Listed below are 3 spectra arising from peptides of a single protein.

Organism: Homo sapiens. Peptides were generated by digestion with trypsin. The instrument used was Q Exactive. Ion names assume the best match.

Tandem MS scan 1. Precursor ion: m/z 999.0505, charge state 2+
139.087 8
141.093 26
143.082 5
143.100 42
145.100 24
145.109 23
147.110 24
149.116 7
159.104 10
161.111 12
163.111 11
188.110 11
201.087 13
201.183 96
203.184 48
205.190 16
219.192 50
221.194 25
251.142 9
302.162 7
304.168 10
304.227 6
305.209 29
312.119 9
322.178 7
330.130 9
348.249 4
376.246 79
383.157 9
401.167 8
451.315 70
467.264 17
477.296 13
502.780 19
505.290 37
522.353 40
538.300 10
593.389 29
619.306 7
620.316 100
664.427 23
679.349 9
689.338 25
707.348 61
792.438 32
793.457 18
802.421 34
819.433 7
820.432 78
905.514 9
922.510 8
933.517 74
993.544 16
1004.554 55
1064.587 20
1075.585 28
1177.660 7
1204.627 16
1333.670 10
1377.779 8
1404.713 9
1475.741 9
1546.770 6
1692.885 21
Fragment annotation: y1 (451.315), y2 (522.353), y3 (593.389), y4 (664.427), y5 (793.457), y6 (922.510), y7 (993.544), y8 (1064.587), y9 (1177.660), y11 (1377.779), b1 (376.246), b2 (505.290), b3 (620.316), b4 (707.348), b5 (820.432), b6 (933.517), b7 (1004.554), b8 (1075.585), b9 (1204.627), b10 (1333.670), b11 (1404.713), b12 (1475.741), b13 (1546.770), b4-H2O (689.338), b5-H2O (802.421), a1 (348.249), a2 (477.296), a4 (679.349), a5 (792.438), a6 (905.514), int(AA) (143.082), int(AE) (201.087), int(AEE-H2O) (312.119), int(AEE) (330.130), int(AAEE) (401.167), tag ion (305.209)
Peptide call: [iTRAQ8plex]-AEDSLLAAEEAAAK[iTRAQ8plex] [almost certain, 99%]

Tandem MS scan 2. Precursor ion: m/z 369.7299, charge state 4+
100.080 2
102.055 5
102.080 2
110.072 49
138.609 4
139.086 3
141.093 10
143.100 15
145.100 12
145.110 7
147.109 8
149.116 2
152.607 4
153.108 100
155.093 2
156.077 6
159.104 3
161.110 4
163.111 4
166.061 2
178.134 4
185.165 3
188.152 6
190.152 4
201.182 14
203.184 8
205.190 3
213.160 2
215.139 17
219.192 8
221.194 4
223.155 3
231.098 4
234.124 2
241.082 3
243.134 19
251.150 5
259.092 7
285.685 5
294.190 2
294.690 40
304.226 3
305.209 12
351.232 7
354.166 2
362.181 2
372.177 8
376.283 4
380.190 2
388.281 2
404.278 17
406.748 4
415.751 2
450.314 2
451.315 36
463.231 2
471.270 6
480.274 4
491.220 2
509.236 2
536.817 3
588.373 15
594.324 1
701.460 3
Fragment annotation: y1 (451.315), y2 (588.373), y2^2 (294.690), y3 (701.460), y3^2 (351.232), y4^2 (415.751), y5^2 (480.274), y6^2 (536.817), b1 (404.278), y4-H2O^2 (406.748), y5-H2O^2 (471.270), a1 (376.283), int(LEE-H2O) (354.166), int(ELH-H2O) (362.181), int(LEE) (372.177), int(ELH) (380.190), int(EELH) (509.236), imm. E (102.055), imm. H (110.072), tag ion (305.209)
Peptide call: [iTRAQ8plex]-VLEELHK[iTRAQ8plex] [almost certain, 99%]

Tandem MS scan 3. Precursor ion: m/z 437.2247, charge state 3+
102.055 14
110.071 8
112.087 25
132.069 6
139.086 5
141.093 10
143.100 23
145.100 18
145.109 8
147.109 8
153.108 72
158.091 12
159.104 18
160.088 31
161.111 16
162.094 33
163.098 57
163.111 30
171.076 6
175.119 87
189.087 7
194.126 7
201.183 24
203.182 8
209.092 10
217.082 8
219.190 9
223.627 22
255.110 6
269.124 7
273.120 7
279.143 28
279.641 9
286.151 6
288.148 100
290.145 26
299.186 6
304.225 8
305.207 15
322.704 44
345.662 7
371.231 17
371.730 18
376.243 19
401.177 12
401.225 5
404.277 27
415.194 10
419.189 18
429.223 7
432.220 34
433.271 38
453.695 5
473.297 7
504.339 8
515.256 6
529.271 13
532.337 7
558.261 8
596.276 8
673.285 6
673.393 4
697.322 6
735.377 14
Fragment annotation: y1 (175.119), y2 (290.145), y3^2 (223.627), y4^2 (288.148), y5^2 (345.662), y7^2 (453.695), b1 (404.277), b4 (735.377), y1-NH3 (158.091), y2-NH3 (273.120), y3-NH3 (429.223), y4-NH3 (558.261), y4-H2O^2 (279.143), y5-NH3 (673.285), y6-H2O^2 (401.177), b2-H2O (473.297), imm. E (102.055), imm. R-NH3 (112.087)
Peptide call: [iTRAQ8plex]-VSEDERDR [almost certain, 99%]

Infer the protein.
Isoform 6 of Tropomyosin alpha-1 chain (TPM1, P09493-6).

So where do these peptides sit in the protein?
VSEDERDR (52-59), VLEELHK (60-66), AEDSLLAAEEAAAK (67-80).

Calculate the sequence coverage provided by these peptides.
29 out of 284 residues (10%).